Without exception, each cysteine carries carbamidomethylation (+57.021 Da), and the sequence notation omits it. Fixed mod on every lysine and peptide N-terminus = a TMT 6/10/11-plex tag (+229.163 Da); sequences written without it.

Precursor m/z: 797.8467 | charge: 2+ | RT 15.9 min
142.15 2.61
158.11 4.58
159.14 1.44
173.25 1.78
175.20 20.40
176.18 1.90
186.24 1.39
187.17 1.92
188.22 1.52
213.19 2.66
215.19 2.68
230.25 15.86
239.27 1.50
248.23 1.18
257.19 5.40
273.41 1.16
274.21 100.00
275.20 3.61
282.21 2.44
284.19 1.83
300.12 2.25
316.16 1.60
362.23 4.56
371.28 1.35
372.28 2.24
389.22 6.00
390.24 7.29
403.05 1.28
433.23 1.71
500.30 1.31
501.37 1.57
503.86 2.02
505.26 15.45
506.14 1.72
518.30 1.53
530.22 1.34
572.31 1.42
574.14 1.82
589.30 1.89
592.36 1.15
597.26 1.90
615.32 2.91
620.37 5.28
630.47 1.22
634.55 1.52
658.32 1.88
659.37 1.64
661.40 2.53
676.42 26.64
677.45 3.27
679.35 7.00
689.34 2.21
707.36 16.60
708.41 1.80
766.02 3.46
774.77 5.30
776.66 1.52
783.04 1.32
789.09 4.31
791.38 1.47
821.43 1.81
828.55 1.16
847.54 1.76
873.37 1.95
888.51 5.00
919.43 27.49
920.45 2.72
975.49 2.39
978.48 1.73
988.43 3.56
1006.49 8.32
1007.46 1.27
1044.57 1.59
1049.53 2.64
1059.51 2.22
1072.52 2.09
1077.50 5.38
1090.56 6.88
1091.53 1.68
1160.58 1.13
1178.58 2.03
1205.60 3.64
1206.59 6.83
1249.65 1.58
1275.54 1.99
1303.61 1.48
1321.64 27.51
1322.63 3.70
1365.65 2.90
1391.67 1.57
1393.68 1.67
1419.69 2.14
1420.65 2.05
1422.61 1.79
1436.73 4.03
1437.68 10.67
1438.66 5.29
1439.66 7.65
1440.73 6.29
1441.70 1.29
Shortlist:
1) CDS(+27.99)SPDSAEDVR 70%
2) CDSS(+27.99)PDSAEDVR 20%
Ions assigned, assuming the first: 158.11 = y1-NH3+, 175.20 = y1+, 257.19 = y2-NH3+, 274.21 = y2+, 362.23 = a1+, 372.28 = y3-NH3+, 389.22 = y3+, 390.24 = b1+, 505.26 = b2+, 506.14 = b2+ isotope, 620.37 = b3+, 676.42 = y6+, 677.45 = y6+ isotope, 679.35 = a4+, 689.34 = b4-H2O+, 707.36 = b4+, 708.41 = b4+ isotope, 789.09 = p-H2O++, 888.51 = y8+, 919.43 = b6+, 920.45 = b6+ isotope, 975.49 = y9+, 988.43 = b7-H2O+, 1006.49 = b7+, 1007.46 = b7+ isotope, 1049.53 = a8+, 1059.51 = b8-H2O+, 1072.52 = y10-H2O+, 1077.50 = b8+, 1090.56 = y10+, 1091.53 = y10+ isotope, 1178.58 = a9+, 1205.60 = y11+, 1206.59 = b9+, 1321.64 = b10+, 1322.63 = b10+ isotope, 1420.65 = b11+

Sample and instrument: Species sampled: Homo sapiens. Digestion protease: trypsin. Note that the data were acquired on Orbitrap Fusion with HCD fragmentation. Low-resolution MS/MS; allow 0.5 m/z on fragment masses.